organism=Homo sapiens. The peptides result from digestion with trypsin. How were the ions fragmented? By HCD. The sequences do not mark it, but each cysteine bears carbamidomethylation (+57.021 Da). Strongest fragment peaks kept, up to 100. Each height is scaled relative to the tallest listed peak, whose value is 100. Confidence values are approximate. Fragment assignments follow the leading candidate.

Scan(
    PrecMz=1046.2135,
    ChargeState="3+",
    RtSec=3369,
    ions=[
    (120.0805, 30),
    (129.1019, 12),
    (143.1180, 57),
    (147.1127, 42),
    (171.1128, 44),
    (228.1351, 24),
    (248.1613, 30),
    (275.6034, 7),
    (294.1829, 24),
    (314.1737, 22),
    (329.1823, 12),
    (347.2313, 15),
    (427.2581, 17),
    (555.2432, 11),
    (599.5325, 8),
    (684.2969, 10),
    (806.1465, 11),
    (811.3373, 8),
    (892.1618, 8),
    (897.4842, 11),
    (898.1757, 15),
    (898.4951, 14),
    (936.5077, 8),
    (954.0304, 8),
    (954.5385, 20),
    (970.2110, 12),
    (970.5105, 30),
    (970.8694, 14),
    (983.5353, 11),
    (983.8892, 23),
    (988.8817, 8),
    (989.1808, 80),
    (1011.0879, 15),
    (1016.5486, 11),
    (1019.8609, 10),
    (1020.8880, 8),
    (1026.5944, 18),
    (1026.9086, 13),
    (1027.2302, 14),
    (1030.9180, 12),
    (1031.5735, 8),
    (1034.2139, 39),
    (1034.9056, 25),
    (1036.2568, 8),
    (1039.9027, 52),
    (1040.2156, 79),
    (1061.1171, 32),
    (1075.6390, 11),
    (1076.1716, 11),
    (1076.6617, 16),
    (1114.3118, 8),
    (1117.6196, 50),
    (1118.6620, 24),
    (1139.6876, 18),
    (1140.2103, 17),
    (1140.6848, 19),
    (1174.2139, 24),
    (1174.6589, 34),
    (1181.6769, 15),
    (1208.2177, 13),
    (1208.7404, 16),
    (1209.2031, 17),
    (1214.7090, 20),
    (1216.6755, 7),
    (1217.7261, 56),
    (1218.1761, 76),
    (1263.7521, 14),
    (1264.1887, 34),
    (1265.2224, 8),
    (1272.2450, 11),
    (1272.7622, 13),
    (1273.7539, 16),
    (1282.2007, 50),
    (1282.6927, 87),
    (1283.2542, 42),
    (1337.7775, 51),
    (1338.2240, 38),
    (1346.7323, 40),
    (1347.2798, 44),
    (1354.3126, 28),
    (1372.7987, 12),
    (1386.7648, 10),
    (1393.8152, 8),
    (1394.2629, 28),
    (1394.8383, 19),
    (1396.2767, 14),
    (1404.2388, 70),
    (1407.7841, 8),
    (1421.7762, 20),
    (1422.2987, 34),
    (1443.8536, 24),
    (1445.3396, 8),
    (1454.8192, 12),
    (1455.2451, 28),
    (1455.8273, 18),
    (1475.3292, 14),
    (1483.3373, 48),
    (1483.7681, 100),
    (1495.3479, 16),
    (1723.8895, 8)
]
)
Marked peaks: 147.1127 [y1], 294.1829 [y2], 1117.6196 [y20^2+], 1282.2007 [y23^2+], 1346.7323 [y24^2+], 1404.2388 [y25^2+], 989.1808 [y27^3+], 171.1128 [b2], 228.1351 [b3], 329.1823 [b4], 129.1019 [y1-H2O], 1031.5735 [y9-H2O], 1338.2240 [y24-NH3^2+], 555.2432 [b6-H2O], 684.2969 [b7-H2O], 143.1180 [a2], 1040.2156 [parent-NH3^3+], 120.0805 [F immonium], 1282.6927 [y23^2+ isotope]
Suggested sequence: GLGTDEESILTLLTSRSNAQRQEISAAFK selected as M+1
Match confidence: fairly confident
Modifications: none
Order not shown by the fragments: G1-L2, E7-I9, L10-A27